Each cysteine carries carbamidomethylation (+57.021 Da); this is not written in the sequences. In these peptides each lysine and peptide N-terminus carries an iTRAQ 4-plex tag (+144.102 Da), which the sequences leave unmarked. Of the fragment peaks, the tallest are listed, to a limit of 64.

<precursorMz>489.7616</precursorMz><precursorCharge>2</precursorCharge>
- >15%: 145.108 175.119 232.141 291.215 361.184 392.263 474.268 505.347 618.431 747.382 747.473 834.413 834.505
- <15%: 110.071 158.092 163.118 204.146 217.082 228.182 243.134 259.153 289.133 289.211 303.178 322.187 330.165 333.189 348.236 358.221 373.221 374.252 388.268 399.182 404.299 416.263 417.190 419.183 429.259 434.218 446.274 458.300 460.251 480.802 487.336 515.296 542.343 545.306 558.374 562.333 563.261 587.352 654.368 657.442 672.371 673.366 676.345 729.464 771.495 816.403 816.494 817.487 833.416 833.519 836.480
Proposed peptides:
1. SALEQMR | near certain, 99%
Formula: C37[13C]3H71N12[15N]O13S | Bonds covered: 6 of 6 | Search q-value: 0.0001 | Order not shown by the fragments: none
Fragment assignments: 145.11 (cleaved tag), 158.09 (y1-NH3), 175.12 (y1), 204.15 (a1), 232.14 (b1), 289.13 (y2-NH3), 303.18 (b2), 330.17 (y5-NH3++), 388.27 (a3), 416.26 (b3), 417.19 (y3-NH3), 434.22 (y3), 545.31 (b4), 563.26 (y4), 673.37 (b5), 676.35 (y5), 747.38 (y6)

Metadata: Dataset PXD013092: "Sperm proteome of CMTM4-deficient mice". The biological source of the sample is Mus musculus. Sample conditions: material: sperm; itraq mix: Cmtm4 knockout and wild type. Proteolysis was carried out with trypsin. Instrument for these spectra: Q Exactive.